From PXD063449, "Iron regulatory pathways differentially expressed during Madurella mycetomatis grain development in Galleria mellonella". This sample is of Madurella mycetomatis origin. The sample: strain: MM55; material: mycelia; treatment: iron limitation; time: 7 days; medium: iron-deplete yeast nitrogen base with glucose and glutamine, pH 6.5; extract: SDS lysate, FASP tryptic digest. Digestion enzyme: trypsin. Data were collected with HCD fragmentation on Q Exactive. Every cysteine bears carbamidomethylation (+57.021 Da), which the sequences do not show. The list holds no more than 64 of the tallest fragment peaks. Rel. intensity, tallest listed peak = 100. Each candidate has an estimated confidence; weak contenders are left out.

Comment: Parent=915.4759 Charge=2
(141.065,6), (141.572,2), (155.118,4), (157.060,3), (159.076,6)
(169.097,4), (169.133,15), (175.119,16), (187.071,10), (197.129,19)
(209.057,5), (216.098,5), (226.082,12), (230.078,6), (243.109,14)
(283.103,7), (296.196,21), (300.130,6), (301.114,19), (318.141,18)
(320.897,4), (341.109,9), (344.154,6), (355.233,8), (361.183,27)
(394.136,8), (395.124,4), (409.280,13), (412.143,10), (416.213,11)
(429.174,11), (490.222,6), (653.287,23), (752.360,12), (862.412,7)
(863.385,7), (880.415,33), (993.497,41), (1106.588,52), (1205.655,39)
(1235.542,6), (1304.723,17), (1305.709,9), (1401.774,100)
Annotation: y1 (175.12) | y3 (361.18) | y4 (490.22) | y5 (653.29) | y6 (752.36) | y7 (880.42) | y8 (993.50) | y9 (1106.59) | y10 (1205.66) | y11 (1304.72) | y12 (1401.77) | b2 (187.07) | b3 (301.11) | b4 (429.17) | y3-17 (344.15) | y7-18 (862.41) | y7-17 (863.39) | b3-18 (283.10) | b4-17 (412.14) | a2 (159.08) | internal PV-28 (169.13) | internal PV (197.13) | internal DN (230.08) | internal NQ (243.11) | internal PVV (296.20) | internal LIQ (355.23) | internal PVVL (409.28)
Putative peptide: ADNQPVVLIQVYEGER 99%
Modifications: none
Elemental formula: C80H128N22O27
Calculated mass: 1828.9319 Da
Intensity explained: 83%
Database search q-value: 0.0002
Precursor neutral mass: 1828.937 Da
Termini: one end was not made by the enzyme